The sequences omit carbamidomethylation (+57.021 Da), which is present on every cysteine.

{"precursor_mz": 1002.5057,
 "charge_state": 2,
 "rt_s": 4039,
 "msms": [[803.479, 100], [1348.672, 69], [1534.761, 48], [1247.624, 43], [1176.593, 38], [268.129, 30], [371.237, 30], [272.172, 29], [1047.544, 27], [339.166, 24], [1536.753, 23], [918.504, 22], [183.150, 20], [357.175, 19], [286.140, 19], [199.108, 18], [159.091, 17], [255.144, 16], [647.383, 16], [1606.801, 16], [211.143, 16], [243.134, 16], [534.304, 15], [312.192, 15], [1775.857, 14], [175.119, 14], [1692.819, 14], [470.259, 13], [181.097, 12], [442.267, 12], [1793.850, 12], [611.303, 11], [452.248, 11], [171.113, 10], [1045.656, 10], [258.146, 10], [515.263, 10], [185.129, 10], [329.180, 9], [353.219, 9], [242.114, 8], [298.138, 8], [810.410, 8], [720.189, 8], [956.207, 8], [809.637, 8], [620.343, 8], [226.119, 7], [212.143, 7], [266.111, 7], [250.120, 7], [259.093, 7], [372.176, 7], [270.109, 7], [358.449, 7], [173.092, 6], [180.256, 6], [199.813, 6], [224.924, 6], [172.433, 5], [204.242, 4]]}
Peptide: LPTSAWTAEEDGVLYVPR 99%
Backbone bonds with an ion: 14 of 17; From protein: GCS light chain (MMYC01_206353, A0A175W0R8); Protein positions: 78-95; Species: Madurella mycetomatis; Neutral mass: 2002.997 Da
Annotated peaks: imm(W) 159.09; internal-PT-CO 171.11; internal-TA 173.09; y1 175.12; internal-PT-H2O 181.10; a2 183.15; internal-PT 199.11; b2 211.14; y2-NH3 255.14; internal-EE 259.09; internal-PTS-H2O 268.13; y2 272.17; internal-PTS 286.14; b3 312.19; internal-PTSA 357.18; y3 371.24; a5 442.27; b5-H2O 452.25; b5 470.26; y9-H2O 2+ 515.26; y4 534.30; y5 647.38; y7 803.48; b8-H2O 810.41; y8 918.50; y9 1047.54; y10 1176.59; y11 1247.62; y12 1348.67; y13 1534.76; y15 1692.82; y16-H2O 1775.86; y16 1793.85

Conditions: The analysed material came from Madurella mycetomatis. Sample conditions: strain: MM55; material: mycelia; treatment: iron limitation; time: 7 days; medium: iron-deplete yeast nitrogen base with glucose and glutamine, pH 6.5; extract: SDS lysate, FASP tryptic digest. Proteolytic enzyme: trypsin. Instrument = Q Exactive; fragmentation = HCD.